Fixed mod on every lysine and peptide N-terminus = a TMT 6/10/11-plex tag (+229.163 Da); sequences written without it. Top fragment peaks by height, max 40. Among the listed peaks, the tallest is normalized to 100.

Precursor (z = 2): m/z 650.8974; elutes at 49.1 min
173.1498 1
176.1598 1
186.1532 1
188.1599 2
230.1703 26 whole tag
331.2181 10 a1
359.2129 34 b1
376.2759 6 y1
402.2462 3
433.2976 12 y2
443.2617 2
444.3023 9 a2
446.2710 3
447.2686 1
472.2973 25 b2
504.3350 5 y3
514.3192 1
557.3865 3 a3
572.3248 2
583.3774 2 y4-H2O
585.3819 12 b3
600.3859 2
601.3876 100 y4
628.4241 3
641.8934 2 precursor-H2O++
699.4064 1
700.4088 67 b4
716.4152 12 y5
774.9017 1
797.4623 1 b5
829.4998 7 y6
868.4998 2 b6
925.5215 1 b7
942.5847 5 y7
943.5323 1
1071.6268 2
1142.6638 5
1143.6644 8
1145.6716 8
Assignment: EIIDPAGK
Assignment confidence: 0.99
Modifications: only the fixed ones; Theoretical neutral mass: 1299.7804 Da; Cleavages seen: 7 of 7; Measured neutral mass: 1299.780 Da

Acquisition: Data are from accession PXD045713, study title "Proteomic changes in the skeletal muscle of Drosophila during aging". The sample originates from Drosophila melanogaster. Sample details: run type: fraction series; strain: w1118; material: thorax (skeletal muscle), male; mixed conditions: age 1 week and 8 weeks; fraction: 11. Peptides were generated by digestion with trypsin. Recorded with HCD fragmentation (instrument: Orbitrap Fusion).